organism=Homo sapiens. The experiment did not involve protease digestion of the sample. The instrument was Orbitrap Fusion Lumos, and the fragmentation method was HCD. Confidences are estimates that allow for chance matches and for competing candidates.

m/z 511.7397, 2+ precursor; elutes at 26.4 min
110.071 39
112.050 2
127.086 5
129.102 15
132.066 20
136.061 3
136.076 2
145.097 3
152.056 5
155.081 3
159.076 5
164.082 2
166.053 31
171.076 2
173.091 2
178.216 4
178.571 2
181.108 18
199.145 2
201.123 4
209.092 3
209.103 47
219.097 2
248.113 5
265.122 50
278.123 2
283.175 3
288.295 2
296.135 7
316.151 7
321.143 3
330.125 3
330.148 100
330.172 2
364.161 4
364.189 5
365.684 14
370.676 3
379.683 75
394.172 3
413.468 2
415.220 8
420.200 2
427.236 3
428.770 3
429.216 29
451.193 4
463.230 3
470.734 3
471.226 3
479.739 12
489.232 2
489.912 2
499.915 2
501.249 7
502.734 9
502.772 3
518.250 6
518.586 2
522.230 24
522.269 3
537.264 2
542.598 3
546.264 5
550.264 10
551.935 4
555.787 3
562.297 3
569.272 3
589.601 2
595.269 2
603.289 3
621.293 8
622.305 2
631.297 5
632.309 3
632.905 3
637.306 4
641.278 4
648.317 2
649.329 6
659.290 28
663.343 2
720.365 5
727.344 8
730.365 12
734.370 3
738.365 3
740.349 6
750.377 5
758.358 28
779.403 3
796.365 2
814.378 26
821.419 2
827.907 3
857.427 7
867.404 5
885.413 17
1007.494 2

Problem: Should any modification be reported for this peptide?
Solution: Yes, specifically oxidation on M9.

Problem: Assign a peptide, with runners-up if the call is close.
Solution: HASPEHVVM[+15.9949]
Certainty: 0.99

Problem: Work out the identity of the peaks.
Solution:
ion	m/z
imm. H	110.071
int(AS)	159.076
y1	166.053
a2	181.108
int(VV)	199.145
y2-CH4SO	201.123
b2	209.103
y2	265.122
b3-H2O	278.123
b3	296.135
b6-H2O^2+	321.143
b6^2+	330.148
int(PEH)	364.161
y3	364.189
b7-H2O^2+	370.676
b7^2+	379.683
b8^2+	429.216
int(SPEH)	451.193
int(PEHV)	463.230
parent-CH4SO^2+	479.739
y4	501.249
parent-H2O^2+	502.734
b5	522.230
int(PEHVV)	562.297
a6	631.297
b6-H2O	641.278
b6	659.290
y6-CH4SO	663.343
y6	727.344
a7	730.365
b7-H2O	740.349
y7-CH4SO	750.377
b7	758.358
y7-H2O	796.365
y7	814.378
y8-CH4SO	821.419
b8	857.427
y8-H2O	867.404
y8	885.413

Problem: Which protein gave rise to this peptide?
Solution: Inter-alpha-trypsin inhibitor heavy chain H4 (ITIH4, Q3T052, Bos taurus), residues 781 to 789.

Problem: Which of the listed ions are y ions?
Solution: y1, y2, y3, y4, y6, y7 and y8.

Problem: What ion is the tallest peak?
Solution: m/z 330.148 is due to b6^2+, that is, the first 6 residues (HASPEH), charge 2+.